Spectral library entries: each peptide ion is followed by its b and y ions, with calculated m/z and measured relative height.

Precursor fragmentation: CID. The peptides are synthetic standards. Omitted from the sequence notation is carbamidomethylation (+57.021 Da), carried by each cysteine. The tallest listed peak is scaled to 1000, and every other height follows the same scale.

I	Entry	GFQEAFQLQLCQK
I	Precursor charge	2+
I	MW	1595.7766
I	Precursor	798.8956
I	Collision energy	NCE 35
#peak_mz	Intensity	label
770.38	1000	y12++
789.43	763	y6+
548.29	202	y4+
1064.56	192	y8+
435.20	187	y3+
676.34	181	y5+
1162.59	177	b10+
917.49	123	y7+
921.45	117	b8+
1049.51	114	b9+
1135.59	82	y9+
680.30	76	b6+
533.24	70	b5+
1264.64	56	y10+
696.85	54	y11++
1450.68	53	b12+
1322.62	51	b11+
808.36	29	b7+
462.20	23	b4+
333.16	20	b3+
459.25	16	y7++
275.17	16	y2+
632.82	15	y10++
568.30	14	y9++
395.22	2	y6++
END

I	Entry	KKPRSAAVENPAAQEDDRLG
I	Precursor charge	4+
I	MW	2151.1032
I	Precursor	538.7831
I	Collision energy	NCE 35
#peak_mz	Intensity	label
417.24	1000	b12+++
440.92	861	b13+++
575.28	432	y5+
660.87	430	b13++
625.35	362	b12++
484.29	298	b9++
393.56	296	b11+++
704.32	286	y6+
452.21	278	y8++
483.60	244	b14+++
832.38	212	y7+
903.42	206	y8+
564.96	170	b16+++
724.90	143	b14++
416.69	129	y7++
904.45	100	b17++
603.30	63	b17+++
675.34	62	y19+++
460.25	57	y4+
361.21	33	b10+++
707.33	33	y13++
352.66	20	y6++
345.22	19	y3+
189.12	18	y2+
657.80	11	y12++
589.84	11	b11++
597.38	9	b5+
419.77	8	b8++
487.73	7	y9++
593.28	6	y11++
600.29	5	y17+++
257.20	5	b2+
541.31	4	b10++
974.45	4	y9+
370.23	4	b7++
739.46	3	b7+
838.53	3	b8+
742.85	3	y14++
846.94	3	b16++
354.25	2	b3+
821.89	2	y16++
967.57	2	b9+
668.42	2	b6+
789.42	2	b15++
334.71	1	b6++
288.14	1	y5++
982.50	1	b18++
173.12	1	y3++
778.37	1	y15++
299.20	1	b5++
948.46	1	y18++
1071.51	1	y10+
223.48	1	b6+++
170.79	1	b4+++
1081.61	1	b10+
536.26	1	y10++
1185.55	1	y11+
END

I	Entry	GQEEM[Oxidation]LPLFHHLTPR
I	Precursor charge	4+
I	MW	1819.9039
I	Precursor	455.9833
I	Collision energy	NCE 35
#peak_mz	Intensity	label
545.95	1000	y13+++
559.32	549	y9++
373.21	387	y9+++
373.22	387	y3+
591.21	173	b5+
502.93	117	y12+++
510.79	93	y8++
186.09	86	b2+
444.17	75	b4+
410.91	36	y10+++
615.86	29	y10++
704.29	28	b6+
380.71	28	y6++
445.88	26	b11+++
623.36	26	y5+
689.38	20	y11++
315.13	16	b3+
599.78	16	b10++
187.11	15	y3++
175.12	13	y1+
486.30	13	y4+
272.17	13	y2+
517.25	12	b13+++
340.86	11	y8+++
312.18	10	y5++
243.66	10	y4++
588.63	7	y14+++
303.17	5	y7+++
668.31	5	b11++
254.15	4	y6+++
724.85	3	b12++
760.42	3	y6+
818.42	1	y13++
801.34	1	b7+
914.43	1	b8+
END

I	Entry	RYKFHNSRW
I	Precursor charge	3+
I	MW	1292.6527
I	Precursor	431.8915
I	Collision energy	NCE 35
#peak_mz	Intensity	label
366.70	1000	b5++
545.29	902	b8++
562.27	739	y4+
448.23	377	y3+
448.27	377	b3+
350.17	359	y5++
423.70	131	y6++
423.72	131	b6++
595.34	122	b4+
569.28	120	y8++
699.33	110	y5+
298.17	69	b4++
487.75	51	y7++
846.40	39	y6+
846.44	39	b6+
205.10	39	y1+
320.17	31	b2+
361.20	19	y2+
732.39	11	b5+
933.47	6	b7+
974.50	3	y7+
181.10	3	y2++
1137.56	1	y8+
END

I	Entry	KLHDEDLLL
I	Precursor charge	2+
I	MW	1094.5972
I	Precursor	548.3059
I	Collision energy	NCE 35
#peak_mz	Intensity	label
482.76	1000	b8++
851.43	144	b7+
426.22	99	b7++
964.51	80	b8+
245.19	39	y2+
738.34	23	b6+
379.25	22	b3+
494.27	17	b4+
854.43	12	y7+
623.31	11	b5+
242.19	7	b2+
473.30	7	y4+
358.27	6	y3+
717.37	6	y6+
369.67	5	b6++
602.34	4	y5+
967.51	2	y8+
427.72	1	y7++
312.16	1	b5++
END

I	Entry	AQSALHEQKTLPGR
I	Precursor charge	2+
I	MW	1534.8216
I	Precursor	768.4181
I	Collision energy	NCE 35
#peak_mz	Intensity	label
1065.58	1000	y9+
928.52	815	y8+
329.19	754	y3+
668.87	697	y12++
799.48	612	y7+
1207.64	604	b11+
543.32	523	y5+
737.36	481	b7+
671.42	342	y6+
533.29	341	y9++
442.28	310	y4+
608.32	303	b6+
993.51	293	b9+
589.84	274	y10++
865.42	254	b8+
1178.66	206	y10+
1336.73	158	y12+
625.35	141	y11++
1094.56	79	b10+
1249.70	68	y11+
732.90	52	y13++
1361.72	49	b13+
471.26	39	b5+
287.14	31	b3+
358.17	28	b4+
1304.70	23	b12+
400.24	22	y7++
232.14	16	y2+
652.85	13	b12++
497.26	13	b9++
464.76	7	y8++
681.36	7	b13++
604.33	6	b11++
369.18	3	b7++
433.21	3	b8++
END

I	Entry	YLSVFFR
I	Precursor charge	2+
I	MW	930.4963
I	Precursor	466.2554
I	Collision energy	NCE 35
#peak_mz	Intensity	label
655.36	1000	y5+
277.15	378	b2+
568.32	74	y4+
364.19	59	b3+
322.19	28	y2+
768.44	19	y6+
175.12	18	y1+
610.32	8	b5+
328.18	5	y5++
757.39	4	b6+
469.26	3	y3+
END

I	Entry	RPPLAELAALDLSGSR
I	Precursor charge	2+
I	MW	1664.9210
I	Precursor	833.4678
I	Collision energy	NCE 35
#peak_mz	Intensity	label
1147.65	1000	b11+
519.29	947	y5+
755.42	335	y15++
1509.83	165	y15+
1002.56	137	y10+
664.38	103	b6+
818.44	99	y8+
1412.77	97	y14+
1131.60	83	y11+
1032.62	80	b10+
777.46	56	b7+
1491.82	49	b15+
889.47	47	y9+
919.54	45	b9+
848.50	37	b8+
634.32	37	y6+
747.40	36	y7+
460.27	36	b9++
1260.73	35	b12+
1202.64	35	y12+
1347.76	33	b13+
746.41	28	b15++
658.36	27	y13++
319.17	25	y3+
254.16	23	b2+
406.20	21	y4+
674.39	20	b13++
535.34	19	b5+
516.81	17	b10++
1315.72	16	y13+
574.33	15	b11++
1404.78	15	b14+
424.75	10	b8++
464.30	9	b4+
351.21	9	b3+
262.15	4	y2+
445.24	3	y9++
601.82	3	y12++
566.30	1	y11++
END

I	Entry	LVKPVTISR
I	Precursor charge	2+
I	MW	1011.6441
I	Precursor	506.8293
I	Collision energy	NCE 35
#peak_mz	Intensity	label
672.40	1000	y6+
400.75	744	y7++
800.50	109	y7+
450.29	37	y8++
476.28	35	y4+
336.71	30	y6++
213.16	29	b2+
175.12	25	y1+
341.25	23	b3+
838.54	23	b8+
575.35	17	y5+
262.15	12	y2+
375.24	10	y3+
438.31	8	b4+
751.51	8	b7+
537.38	4	b5+
419.77	4	b8++
638.42	3	b6+
288.18	3	y5++
899.57	2	y8+
376.26	1	b7++
269.19	1	b5++
END

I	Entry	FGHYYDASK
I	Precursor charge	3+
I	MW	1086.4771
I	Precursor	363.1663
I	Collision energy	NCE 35
#peak_mz	Intensity	label
470.71	1000	y8++
471.19	1000	b8++
420.21	237	y4+
305.18	169	y3+
392.16	169	b6++
342.16	97	b3+
373.67	80	y6++
583.27	60	y5+
234.14	46	y2+
746.34	43	y6+
334.64	38	b5++
442.20	32	y7++
505.22	26	b4+
147.11	22	y1+
292.14	21	y5++
427.68	21	b7++
668.28	19	b5+
854.35	12	b7+
783.31	10	b6+
210.61	10	y4++
171.58	10	b3++
253.11	9	b4++
153.09	8	y3++
205.10	3	b2+
END

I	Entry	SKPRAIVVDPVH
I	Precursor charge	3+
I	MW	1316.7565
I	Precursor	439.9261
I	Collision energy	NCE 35
#peak_mz	Intensity	label
551.82	1000	y10++
483.79	119	b9++
352.20	117	y3+
581.85	92	b11++
376.74	72	b7++
156.08	64	y1+
566.29	50	y5+
216.13	48	b2+
532.32	45	b10++
752.48	39	b7+
467.22	34	y4+
426.28	33	b8++
327.21	24	b6++
665.36	22	y6+
283.65	12	y5++
313.19	12	b3+
653.41	11	b6+
333.18	6	y6++
851.55	5	b8+
157.10	5	b3++
425.25	5	y8++
966.57	5	b9+
849.48	4	y8+
255.15	3	y2+
469.29	3	b4+
540.33	3	b5+
503.30	3	y9++
235.15	2	b4++
234.12	1	y4++
1063.63	1	b10+
778.45	1	y7+
128.08	1	y2++
176.60	1	y3++
1005.58	1	y9+
END

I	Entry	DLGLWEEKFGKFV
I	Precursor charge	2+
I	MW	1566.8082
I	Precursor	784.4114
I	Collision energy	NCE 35
#peak_mz	Intensity	label
725.43	1000	y6+
725.87	1000	b12++
726.90	910	y12++
670.36	355	y11++
1169.60	318	y9+
983.52	248	y8+
585.30	209	b5+
854.48	177	y7+
286.14	176	b3+
1303.67	132	b11+
399.22	123	b4+
1118.55	120	b9+
597.34	115	y5+
714.35	100	b6+
843.39	98	b7+
652.34	86	b11++
641.85	82	y10++
1175.57	81	b10+
265.15	54	y2+
450.27	50	y4+
486.25	41	b8++
229.12	41	b2+
971.48	38	b8+
1339.70	36	y11+
393.25	27	y3+
559.78	23	b9++
492.26	18	y8++
588.29	14	b10++
1282.68	11	y10+
363.22	6	y6++
1450.74	3	b12+
END

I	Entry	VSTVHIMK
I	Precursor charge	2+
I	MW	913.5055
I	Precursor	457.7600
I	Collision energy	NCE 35
#peak_mz	Intensity	label
728.41	1000	y6+
408.23	696	y7++
364.71	504	y6++
815.44	463	y7+
528.30	399	y4+
627.36	296	y5+
768.41	235	b7+
187.11	186	b2+
637.37	168	b6+
391.24	150	y3+
278.15	132	y2+
524.28	96	b5+
147.11	63	y1+
387.22	20	b4+
288.16	18	b3+
264.65	12	y4++
314.19	10	y5++
384.71	3	b7++
319.19	1	b6++
END

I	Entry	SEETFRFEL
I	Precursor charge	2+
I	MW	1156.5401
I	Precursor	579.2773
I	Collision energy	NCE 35
#peak_mz	Intensity	label
513.73	1000	b8++
941.47	378	y7+
1026.45	272	b8+
812.43	250	y6+
750.34	227	b6+
711.38	194	y5+
217.08	185	b2+
897.41	184	b7+
564.31	166	y4+
447.17	119	b4+
346.12	118	b3+
408.21	110	y3+
471.24	55	y7++
535.76	52	y8++
449.21	51	b7++
261.14	34	y2+
594.24	30	b5+
406.72	10	y6++
356.19	4	y5++
END